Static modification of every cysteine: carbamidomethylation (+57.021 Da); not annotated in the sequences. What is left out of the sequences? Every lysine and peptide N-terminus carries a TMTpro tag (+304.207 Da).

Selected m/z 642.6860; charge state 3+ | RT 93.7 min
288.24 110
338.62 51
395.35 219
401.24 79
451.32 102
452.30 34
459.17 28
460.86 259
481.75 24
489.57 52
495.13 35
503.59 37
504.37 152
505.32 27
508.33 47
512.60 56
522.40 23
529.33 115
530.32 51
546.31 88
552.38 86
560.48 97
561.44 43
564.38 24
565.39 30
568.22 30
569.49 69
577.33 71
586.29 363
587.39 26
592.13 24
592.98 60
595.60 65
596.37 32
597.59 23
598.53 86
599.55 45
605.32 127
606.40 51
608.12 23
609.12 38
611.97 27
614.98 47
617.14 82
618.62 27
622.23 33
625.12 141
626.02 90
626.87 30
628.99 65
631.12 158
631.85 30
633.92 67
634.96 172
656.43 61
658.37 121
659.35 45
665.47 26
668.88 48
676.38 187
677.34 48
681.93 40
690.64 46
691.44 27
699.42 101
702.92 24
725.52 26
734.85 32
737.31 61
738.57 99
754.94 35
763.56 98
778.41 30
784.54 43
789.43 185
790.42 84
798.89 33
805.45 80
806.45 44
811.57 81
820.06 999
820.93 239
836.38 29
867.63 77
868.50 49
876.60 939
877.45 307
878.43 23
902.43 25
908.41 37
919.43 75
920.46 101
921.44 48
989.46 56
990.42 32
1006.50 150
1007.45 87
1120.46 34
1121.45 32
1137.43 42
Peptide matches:
* GSGVALMSNFEQLLR (prob. 0.99)
Mods: only the fixed ones | Monoisotopic mass: 1925.0365 Da | Mass error: -0.2 ppm | Taxon: Homo sapiens | Observed mass: 1925.036 Da
Peak labels: y2 (288.24) | b6++ (395.35) | y3 (401.24) | y7-H2O++ (451.32) | b7++ (460.86) | b8++ (504.37) | y4 (529.33) | y4 iso1 (530.32) | b9-H2O++ (552.38) | b4 (605.32) | b4 iso1 (606.40) | b10++ (634.96) | y5 (658.37) | y5 iso1 (659.35) | b5 (676.38) | b5 iso1 (677.34) | b11++ (699.42) | b12++ (763.56) | b6 (789.43) | b6 iso1 (790.42) | y6 (805.45) | y6 iso1 (806.45) | b13++ (820.06) | b14++ (876.60) | y7 (919.43) | b7 (920.46) | b7 iso1 (921.44) | y8 (1006.50)

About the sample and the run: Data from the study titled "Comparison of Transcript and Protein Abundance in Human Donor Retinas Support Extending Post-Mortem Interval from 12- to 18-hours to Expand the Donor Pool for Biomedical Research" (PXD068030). The sample analysed here came from Homo sapiens. Protein cleavage by trypsin. Fragmentation: CID; instrument: Orbitrap Eclipse. Fragment tolerance: 0.5 m/z.